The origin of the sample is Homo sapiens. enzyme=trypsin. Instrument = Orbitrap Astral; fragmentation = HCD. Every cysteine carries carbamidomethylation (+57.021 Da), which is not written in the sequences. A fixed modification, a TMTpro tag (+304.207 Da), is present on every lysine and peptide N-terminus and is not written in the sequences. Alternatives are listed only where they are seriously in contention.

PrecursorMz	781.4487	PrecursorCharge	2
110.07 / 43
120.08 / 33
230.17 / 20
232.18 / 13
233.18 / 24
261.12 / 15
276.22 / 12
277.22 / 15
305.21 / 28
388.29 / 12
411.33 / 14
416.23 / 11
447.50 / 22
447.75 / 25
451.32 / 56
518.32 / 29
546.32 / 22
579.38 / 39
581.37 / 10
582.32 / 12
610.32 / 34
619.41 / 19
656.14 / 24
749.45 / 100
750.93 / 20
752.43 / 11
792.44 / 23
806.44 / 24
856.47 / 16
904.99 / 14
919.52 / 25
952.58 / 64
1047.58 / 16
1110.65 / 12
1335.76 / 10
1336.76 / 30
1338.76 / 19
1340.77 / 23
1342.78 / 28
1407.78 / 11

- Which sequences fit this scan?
  M(ox)GTPYLQK
Estimated probability: 0.99

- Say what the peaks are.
  y1 = 451.32 | y2 = 579.38 | y5 = 952.58 | y7 = 1110.65 | b3 = 610.32 | b3-CH4SO = 546.32 | b5-CH4SO = 806.44 | b6-CH4SO = 919.52 | a3 = 582.32 | precursor-CH4SO++ = 749.45 | tag ion = 305.21

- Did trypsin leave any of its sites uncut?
  It has none.

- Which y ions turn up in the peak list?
  y1, y2, y5 and y7.

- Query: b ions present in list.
  b3.

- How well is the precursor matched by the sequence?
  Computed m/z 781.4488, giving -0.2 ppm error.